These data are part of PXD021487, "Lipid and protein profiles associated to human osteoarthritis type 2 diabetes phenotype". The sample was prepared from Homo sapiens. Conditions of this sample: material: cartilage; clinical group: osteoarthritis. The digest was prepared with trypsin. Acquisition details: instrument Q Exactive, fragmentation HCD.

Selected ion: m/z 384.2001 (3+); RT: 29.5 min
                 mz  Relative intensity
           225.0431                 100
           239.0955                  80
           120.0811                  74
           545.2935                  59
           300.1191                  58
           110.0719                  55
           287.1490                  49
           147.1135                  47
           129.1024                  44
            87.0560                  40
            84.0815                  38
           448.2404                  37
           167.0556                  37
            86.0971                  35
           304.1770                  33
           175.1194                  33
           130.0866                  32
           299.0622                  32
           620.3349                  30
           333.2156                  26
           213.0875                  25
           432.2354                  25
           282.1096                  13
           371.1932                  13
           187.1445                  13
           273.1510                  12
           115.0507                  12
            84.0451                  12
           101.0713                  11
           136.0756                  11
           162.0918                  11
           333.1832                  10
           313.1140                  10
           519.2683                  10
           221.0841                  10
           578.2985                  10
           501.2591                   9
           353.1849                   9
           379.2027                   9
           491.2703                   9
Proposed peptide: FRQSSPDSVK - 99%
Elemental formula: C49H79N15O17 | Calculated monoisotopic mass: 1149.5778 Da | Explained intensity: 51% | Bond coverage: 7 of 9 | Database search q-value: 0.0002 | Observed mass: 1149.578 Da
Peak assignments:
Q-NH3 immonium: 84.0451
K-NH3 immonium: 84.0815
Q immonium: 101.0713
F immonium: 120.0811
y1-H2O: 129.1024
y1-NH3: 130.0866
y1: 147.1135
y5++: 273.1510
SPD-H2O internal: 282.1096
b2-NH3: 287.1490
SPD internal: 300.1191
b2: 304.1770
y3: 333.2156
b3: 432.2354
y4: 448.2404
a4: 491.2703
b4-H2O: 501.2591
b4: 519.2683
y5: 545.2935